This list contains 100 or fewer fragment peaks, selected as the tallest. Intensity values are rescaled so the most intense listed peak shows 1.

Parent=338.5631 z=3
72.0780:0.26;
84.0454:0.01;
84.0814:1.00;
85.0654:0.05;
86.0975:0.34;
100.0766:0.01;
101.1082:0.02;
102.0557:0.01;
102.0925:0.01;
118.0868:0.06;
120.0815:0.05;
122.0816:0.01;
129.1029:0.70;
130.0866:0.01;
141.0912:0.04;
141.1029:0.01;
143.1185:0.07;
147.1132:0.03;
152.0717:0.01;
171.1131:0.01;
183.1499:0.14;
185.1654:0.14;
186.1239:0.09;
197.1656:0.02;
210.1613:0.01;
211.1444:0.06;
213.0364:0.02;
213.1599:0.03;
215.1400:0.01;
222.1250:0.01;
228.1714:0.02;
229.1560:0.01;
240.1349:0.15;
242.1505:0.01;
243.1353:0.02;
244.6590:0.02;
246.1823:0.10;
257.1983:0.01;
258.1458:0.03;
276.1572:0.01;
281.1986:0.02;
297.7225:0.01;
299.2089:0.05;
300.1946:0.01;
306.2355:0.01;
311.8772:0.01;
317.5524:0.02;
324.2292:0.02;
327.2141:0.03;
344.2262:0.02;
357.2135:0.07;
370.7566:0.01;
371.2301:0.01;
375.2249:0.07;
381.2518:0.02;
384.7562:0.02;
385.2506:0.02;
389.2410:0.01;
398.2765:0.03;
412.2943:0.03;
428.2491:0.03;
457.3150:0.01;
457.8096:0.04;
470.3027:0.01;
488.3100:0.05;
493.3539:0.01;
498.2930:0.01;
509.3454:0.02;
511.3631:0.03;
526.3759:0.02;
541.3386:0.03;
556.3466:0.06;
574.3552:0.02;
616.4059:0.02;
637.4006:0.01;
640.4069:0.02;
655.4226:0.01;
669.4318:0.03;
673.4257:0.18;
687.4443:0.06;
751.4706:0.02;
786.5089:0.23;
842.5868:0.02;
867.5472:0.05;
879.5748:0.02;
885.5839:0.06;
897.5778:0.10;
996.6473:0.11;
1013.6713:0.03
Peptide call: KVLGKIEKV (confidence 0.99)
Chemical formula: C47H88N12O12 | Monoisotopic mass: 1012.6645 Da | Error: +3.0 ppm | Matched intensity: 50% | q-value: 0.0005 | Protein: Lipopolysaccharide-responsive and beige-like anchor protein (LRBA, P50851) | Protein positions: 136-144 | Organism: Homo sapiens | Precursor neutral mass: 1012.667 Da
Peak identities:
| m/z | ion |
|---|---|
| 84.0454 | imm. E-H2O |
| 84.0814 | imm. K-NH3 |
| 86.0975 | imm. L/I |
| 100.0766 | y1-H2O+ |
| 101.1082 | a1+ |
| 102.0557 | imm. E |
| 118.0868 | y1+ |
| 210.1613 | b2-H2O+ |
| 211.1444 | b2-NH3+ |
| 228.1714 | b2+ |
| 229.1560 | y2-NH3+ |
| 244.6590 | y4++ |
| 246.1823 | y2+ |
| 299.2089 | int LGK |
| 300.1946 | y5-NH3++ |
| 324.2292 | b3-NH3+ |
| 357.2135 | y3-H2O+ |
| 371.2301 | int KIE |
| 375.2249 | y3+ |
| 381.2518 | b4-NH3+ |
| 384.7562 | b7++ |
| 385.2506 | y7-NH3++ |
| 398.2765 | b4+ |
| 412.2943 | int LGKI |
| 428.2491 | int GKIE |
| 470.3027 | y4-H2O+ |
| 488.3100 | y4+ |
| 509.3454 | b5-NH3+ |
| 526.3759 | b5+ |
| 616.4059 | y5+ |
| 655.4226 | y6-H2O+ |
| 673.4257 | y6+ |
| 751.4706 | b7-NH3+ |
| 786.5089 | y7+ |
| 879.5748 | b8-NH3+ |
| 885.5839 | y8+ |
| 1013.6713 | parent+ |

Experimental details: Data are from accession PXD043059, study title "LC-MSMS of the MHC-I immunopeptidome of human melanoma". The specimen is from Homo sapiens. Experimental condition: extract: MHC class I immunoprecipitated peptides. Protease: none. Mass spectrometer: orbitrap.